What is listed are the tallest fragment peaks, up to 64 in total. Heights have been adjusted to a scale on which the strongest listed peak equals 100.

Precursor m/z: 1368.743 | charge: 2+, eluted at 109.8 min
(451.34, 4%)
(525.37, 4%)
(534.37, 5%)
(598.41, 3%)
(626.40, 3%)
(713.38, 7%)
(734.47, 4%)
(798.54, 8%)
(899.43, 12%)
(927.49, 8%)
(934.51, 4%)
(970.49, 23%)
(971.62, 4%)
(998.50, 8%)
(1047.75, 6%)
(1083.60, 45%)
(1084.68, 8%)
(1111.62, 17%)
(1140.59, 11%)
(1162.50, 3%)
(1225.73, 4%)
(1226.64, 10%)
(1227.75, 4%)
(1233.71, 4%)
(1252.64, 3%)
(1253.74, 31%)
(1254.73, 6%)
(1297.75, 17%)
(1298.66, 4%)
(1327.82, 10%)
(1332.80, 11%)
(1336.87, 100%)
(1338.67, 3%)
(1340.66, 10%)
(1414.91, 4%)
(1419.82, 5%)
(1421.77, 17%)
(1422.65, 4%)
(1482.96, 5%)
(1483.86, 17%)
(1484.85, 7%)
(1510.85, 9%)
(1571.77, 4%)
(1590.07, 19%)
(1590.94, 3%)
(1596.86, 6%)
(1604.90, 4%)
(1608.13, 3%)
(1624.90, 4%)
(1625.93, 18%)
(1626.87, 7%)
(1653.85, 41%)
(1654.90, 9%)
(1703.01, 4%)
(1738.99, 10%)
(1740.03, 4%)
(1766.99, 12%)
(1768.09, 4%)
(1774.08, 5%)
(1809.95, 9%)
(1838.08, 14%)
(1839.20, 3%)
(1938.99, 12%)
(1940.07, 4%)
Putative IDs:
1. [TMTpro]-GYTSWAIGLSVADLAESIM[Oxidation]K[TMTpro]	secure
PTMs: a TMTpro tag on the N-terminus, oxidation on M19 and a TMTpro tag on K20 | Calculated mass: 2735.4701 Da | Bond coverage: 16 of 19 | Order not shown by the fragments: G1-Y2, S17-M19
Marked peaks:
m/z 451.34: y1 +K[TMTpro]
m/z 798.54: y4 +SIM[Oxidation]
m/z 927.49: y5 +E
m/z 998.50: y6 +A
m/z 1111.62: y7 +L
m/z 1226.64: y8 +D
m/z 1297.75: y9 +A
m/z 1483.86: y11 +SV
m/z 1596.86: y12 +L
m/z 1653.85: y13 +G
m/z 1766.99: y14 +I
m/z 1838.08: y15 +A
m/z 525.37: b2 +[TMTpro]-GY
m/z 626.40: b3 +T
m/z 713.38: b4 +S
m/z 899.43: b5 +W
m/z 970.49: b6 +A
m/z 1083.60: b7 +I
m/z 1140.59: b8 +G
m/z 1253.74: b9 +L
m/z 1340.66: b10 +S
m/z 1510.85: b12 +VA
m/z 1625.93: b13 +D
m/z 1738.99: b14 +L
m/z 1809.95: b15 +A
m/z 1938.99: b16 +E
m/z 1421.77: b11-H2O
m/z 1225.73: a9
m/z 971.62: b6 iso1
m/z 1084.68: b7 iso1
m/z 1227.75: y8 iso1
m/z 1254.73: b9 iso1
m/z 1298.66: y9 iso1
m/z 1422.65: b11-H2O iso1
m/z 1484.85: y11 iso1
m/z 1626.87: b13 iso1
m/z 1654.90: y13 iso1
m/z 1740.03: b14 iso1
m/z 1768.09: y14 iso1
m/z 1839.20: y15 iso1
m/z 1940.07: b16 iso1

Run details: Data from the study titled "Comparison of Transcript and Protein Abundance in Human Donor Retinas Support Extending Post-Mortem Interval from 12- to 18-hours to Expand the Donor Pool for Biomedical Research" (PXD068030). The sample originates from Homo sapiens. The proteins underwent trypsin digestion. Instrument and fragmentation method: Orbitrap Eclipse, CID. Fragment m/z values are accurate only to about 0.5.